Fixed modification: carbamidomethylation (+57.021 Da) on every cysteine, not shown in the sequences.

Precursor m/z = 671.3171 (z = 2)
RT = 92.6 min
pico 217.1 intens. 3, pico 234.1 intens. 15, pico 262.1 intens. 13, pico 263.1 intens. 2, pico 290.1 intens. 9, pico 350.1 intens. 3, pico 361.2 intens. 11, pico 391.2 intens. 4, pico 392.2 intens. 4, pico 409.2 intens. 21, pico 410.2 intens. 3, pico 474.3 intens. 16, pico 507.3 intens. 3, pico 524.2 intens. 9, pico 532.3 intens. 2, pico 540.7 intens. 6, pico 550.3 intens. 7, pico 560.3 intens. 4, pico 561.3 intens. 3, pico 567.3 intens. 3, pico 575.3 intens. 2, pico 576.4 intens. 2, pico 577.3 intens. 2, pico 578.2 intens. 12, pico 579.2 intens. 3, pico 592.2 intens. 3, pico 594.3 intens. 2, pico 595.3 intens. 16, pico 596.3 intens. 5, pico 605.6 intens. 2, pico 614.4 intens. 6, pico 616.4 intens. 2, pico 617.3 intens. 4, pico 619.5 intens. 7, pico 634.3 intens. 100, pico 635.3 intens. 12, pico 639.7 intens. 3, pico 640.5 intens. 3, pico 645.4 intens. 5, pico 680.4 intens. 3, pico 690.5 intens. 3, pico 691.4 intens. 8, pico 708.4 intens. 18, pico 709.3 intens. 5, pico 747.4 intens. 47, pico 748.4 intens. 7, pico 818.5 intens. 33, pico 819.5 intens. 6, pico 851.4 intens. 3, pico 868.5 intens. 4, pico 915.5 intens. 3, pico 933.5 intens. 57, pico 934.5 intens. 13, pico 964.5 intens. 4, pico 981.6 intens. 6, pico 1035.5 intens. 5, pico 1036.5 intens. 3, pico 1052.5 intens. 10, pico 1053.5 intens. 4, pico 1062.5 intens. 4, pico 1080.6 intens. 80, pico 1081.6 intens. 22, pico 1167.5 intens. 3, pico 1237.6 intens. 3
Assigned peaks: 290.1: y2, 361.2: y3, 474.3: y4, 634.3: y5, 747.4: y6, 818.5: y7, 933.5: y8, 1080.6: y9, 540.7: y9++, 614.4: y10++, 262.1: b2, 409.2: b3, 524.2: b4, 595.3: b5, 708.4: b6, 868.5: b7, 981.6: b8, 1052.5: b9, 1167.5: b10, 616.4: y5-H2O, 617.3: y5-NH3, 915.5: y8-H2O, 1062.5: y9-H2O, 391.2: b3-H2O, 392.2: b3-NH3, 507.3: b4-NH3, 577.3: b5-H2O, 578.2: b5-NH3, 690.5: b6-H2O, 691.4: b6-NH3, 851.4: b7-NH3, 964.5: b8-NH3, 1035.5: b9-NH3, 234.1: a2, 567.3: a5, 680.4: a6, 410.2: b3 M+1, 579.2: b5-NH3 M+1, 596.3: b5 M+1, 635.3: y5 M+1, 709.3: b6 M+1, 748.4: y6 M+1, 819.5: y7 M+1, 934.5: y8 M+1, 1036.5: b9-NH3 M+1, 1053.5: b9 M+1, 1081.6: y9 M+1
Sequence: NFFDAICLADR
Probability: 0.99
Modified residues: only the fixed ones
Calculated mass: 1340.6183 Da
Error: +1.0 ppm
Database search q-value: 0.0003
Protein: Acyl carrier protein phosphodiesterase (acpD, Q600K2)
Protein positions: 96-106
Taxon: Mesomycoplasma hyopneumoniae

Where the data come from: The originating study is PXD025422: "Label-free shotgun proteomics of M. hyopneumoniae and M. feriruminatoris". Species in the dataset: Mesomycoplasma hyopneumoniae 232 and Mycoplasma feriruminatoris. Sample conditions: strain: 232; material: cells; medium: Hayflick medium without glucose with 0.5% sodium pyruvate; time: 48 h growth. Proteolysis: trypsin. Note that the data were acquired on LTQ Orbitrap Velos with CID fragmentation. Fragments were measured at unit resolution, so match them within 0.5 m/z.